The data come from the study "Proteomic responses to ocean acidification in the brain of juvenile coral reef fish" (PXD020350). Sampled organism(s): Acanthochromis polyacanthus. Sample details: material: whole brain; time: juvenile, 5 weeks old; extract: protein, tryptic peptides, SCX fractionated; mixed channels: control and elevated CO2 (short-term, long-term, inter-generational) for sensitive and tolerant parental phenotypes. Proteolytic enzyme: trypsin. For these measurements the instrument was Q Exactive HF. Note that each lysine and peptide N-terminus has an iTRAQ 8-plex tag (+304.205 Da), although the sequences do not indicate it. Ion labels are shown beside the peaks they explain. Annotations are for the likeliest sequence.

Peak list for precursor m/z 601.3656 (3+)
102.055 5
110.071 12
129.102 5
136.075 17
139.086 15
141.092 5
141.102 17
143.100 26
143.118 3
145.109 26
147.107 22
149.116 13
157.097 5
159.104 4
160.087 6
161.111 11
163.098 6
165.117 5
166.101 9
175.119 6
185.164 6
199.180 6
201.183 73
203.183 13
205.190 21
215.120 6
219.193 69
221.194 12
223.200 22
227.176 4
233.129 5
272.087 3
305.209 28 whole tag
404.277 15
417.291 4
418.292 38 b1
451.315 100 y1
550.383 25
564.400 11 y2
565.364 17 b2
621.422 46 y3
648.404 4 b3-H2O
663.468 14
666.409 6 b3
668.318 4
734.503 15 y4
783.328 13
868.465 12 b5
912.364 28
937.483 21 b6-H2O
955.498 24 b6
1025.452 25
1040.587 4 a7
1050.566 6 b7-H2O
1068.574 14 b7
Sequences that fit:
1) LFTSDSIIGLK (0.99)
Monoisotopic mass: 1801.0811 Da; Explained intensity: 37%; Bond coverage: 9 of 10; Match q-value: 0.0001; Taxon: Acanthochromis polyacanthus; Neutral mass: 1801.075 Da; Residues whose order the peaks leave open: S4-D5